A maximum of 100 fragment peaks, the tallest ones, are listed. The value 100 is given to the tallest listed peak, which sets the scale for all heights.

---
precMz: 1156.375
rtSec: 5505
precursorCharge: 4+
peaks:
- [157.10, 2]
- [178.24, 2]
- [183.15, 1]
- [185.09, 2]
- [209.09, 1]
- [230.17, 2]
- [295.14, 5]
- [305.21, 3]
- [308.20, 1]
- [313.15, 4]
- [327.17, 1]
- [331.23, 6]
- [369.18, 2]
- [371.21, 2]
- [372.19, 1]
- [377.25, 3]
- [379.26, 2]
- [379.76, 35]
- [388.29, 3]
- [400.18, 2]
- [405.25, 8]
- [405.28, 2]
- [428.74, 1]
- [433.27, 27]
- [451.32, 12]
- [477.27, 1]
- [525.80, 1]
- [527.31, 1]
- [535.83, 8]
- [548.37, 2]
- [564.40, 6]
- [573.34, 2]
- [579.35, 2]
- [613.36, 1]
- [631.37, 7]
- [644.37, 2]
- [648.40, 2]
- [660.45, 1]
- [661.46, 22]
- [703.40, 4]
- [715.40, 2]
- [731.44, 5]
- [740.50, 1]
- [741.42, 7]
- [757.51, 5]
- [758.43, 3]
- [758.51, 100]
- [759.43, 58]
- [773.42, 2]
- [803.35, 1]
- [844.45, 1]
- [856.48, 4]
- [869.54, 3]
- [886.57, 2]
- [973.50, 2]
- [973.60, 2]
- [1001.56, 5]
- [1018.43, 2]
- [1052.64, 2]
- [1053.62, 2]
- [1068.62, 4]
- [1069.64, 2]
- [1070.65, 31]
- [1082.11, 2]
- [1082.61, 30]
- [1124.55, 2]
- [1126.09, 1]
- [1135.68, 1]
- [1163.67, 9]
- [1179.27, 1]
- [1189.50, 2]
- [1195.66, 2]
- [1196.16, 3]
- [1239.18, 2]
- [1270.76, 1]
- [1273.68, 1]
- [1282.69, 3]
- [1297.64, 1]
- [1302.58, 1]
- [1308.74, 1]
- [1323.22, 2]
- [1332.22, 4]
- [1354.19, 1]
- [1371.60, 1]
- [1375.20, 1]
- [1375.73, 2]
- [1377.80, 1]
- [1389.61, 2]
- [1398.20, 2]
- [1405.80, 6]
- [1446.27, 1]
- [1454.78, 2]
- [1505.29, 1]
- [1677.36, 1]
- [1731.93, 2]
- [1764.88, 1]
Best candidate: (tmtpro)-QPTQPPPLPAAEAEK(tmtpro)PESSVSSATGDGNLSPSQPPLK(tmtpro)
P(correct): 0.99
Modified residues: a TMTpro tag on the N-terminus, a TMTpro tag on K15 and a TMTpro tag on K37
Chemical formula: C184[13C]21H332N46[15N]6O67
Intensity explained: 83%
Bond coverage: 23 of 36
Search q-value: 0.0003
Source protein: Zinc finger E-box-binding homeobox 1 (ZEB1, P37275)
Protein positions: 554-590
Order not fixed by the main ion series: P2-T3, P6-L8, P9-E14, P16-E17, S22-A23, G25-N28
Annotated peaks: 451.32 y1+, 564.40 y2+, 661.46 y3+, 331.23 y3++, 758.51 y4+, 379.76 y4++, 886.57 y5+, 973.60 y6+, 1070.65 y7+, 535.83 y7++, 579.35 y8++, 1270.76 y9+, 1446.27 y23++, 433.27 b1+, 631.37 b3+, 759.43 b4+, 856.48 b5+, 1163.67 b8+, 1731.93 b14+, 1082.61 b15++, 1195.66 b17++, 1239.18 b18++, 1282.69 b19++, 1332.22 b20++, 1375.73 b21++, 1454.78 b23++, 1505.29 b24++, 740.50 y4-H2O+, 869.54 y5-NH3+, 1052.64 y7-H2O+, 1053.62 y7-NH3+, 527.31 y7-NH3++, 613.36 b3-H2O+, 741.42 b4-H2O+, 1273.68 b19-H2O++, 1323.22 b20-H2O++, 405.28 a1+, 731.44 a4+, 1135.68 a8+, 157.10 int SP-CO, 185.09 int SP, 295.14 int PSQ-H2O, 308.20 int PPL, 313.15 int PSQ, 327.17 int PTQ, 369.18 int PAAE, 372.19 int GNLS, 400.18 int DGNL, 405.25 int PPPL, 573.34 int PPPLPA, 305.21 cleaved tag, 1196.16 b17++ isotope

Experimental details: Species of origin: Homo sapiens. Conditions of this sample: strain: GSC456; material: glioblastoma stem cells; health: glioblastoma; fraction: 04. Proteins were cut into peptides with trypsin. Spectra from Orbitrap Fusion Lumos, fragmentation method HCD.